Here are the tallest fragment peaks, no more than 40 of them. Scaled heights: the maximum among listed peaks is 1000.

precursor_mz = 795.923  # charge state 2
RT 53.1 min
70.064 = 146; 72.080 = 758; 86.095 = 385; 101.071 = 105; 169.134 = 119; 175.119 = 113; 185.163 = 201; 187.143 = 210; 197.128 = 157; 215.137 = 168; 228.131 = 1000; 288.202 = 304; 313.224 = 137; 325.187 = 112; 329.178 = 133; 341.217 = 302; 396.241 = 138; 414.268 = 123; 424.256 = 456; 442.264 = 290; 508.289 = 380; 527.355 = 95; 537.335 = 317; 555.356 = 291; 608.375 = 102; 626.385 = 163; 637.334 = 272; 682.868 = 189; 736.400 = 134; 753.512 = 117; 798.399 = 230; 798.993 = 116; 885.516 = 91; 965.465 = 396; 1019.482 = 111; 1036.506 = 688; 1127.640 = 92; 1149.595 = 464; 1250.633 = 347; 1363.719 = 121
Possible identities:
#1 GAVITLADNVEGYLR (prob. 0.99)
Mods: none; Molecular formula: C70H115N19O23; Calculated monoisotopic mass: 1589.8413 Da; Share of listed intensity explained: 83%; Bond coverage: 10 of 14; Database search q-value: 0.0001; Protein: 30S ribosomal protein S1 (rpsA, G4SWF8); Taxon: Methylotuvimicrobium alcaliphilum
Fragment ions: 228.131 b3, 72.080 immonium V, 1036.506 y9, 1149.595 y10, 424.256 b5-H2O, 965.465 y8, 86.095 immonium L/I, 508.289 y4, 1250.633 y11, 537.335 b6-H2O, 288.202 y2, 341.217 b4, 555.356 b6, 442.264 b5, 637.334 y5, 187.143 internal IT-CO, 215.137 internal IT, 626.385 b7, 197.128 internal IT-H2O, 313.224 a4, 736.400 y6, 414.268 a5, 1363.719 y12, 175.119 y1, 1019.482 y9-NH3, 101.071 a2, 608.375 b7-H2O, 527.355 a6

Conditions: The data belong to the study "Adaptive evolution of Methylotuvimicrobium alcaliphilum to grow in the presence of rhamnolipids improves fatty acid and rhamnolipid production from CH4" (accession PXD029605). Sample organism: Methylotuvimicrobium alcaliphilum 20Z. The study asks how a Methylotuvimicrobium alcaliphilum strain adapted by laboratory evolution to tolerate rhamnolipids differs from its parent when grown on methane without rhamnolipids. The wild-type and adapted (DASS) strains were grown in triplicate in Pi medium under methane–air, and cells were harvested at 24 and 48 h for whole-proteome analysis. Proteomic results were combined with metabolite and fatty acid measurements. Sample conditions: material: cells; medium: Pi medium with methane. Cleavage enzyme: trypsin. Data were collected on 6550 iFunnel Q-TOF LC/MS.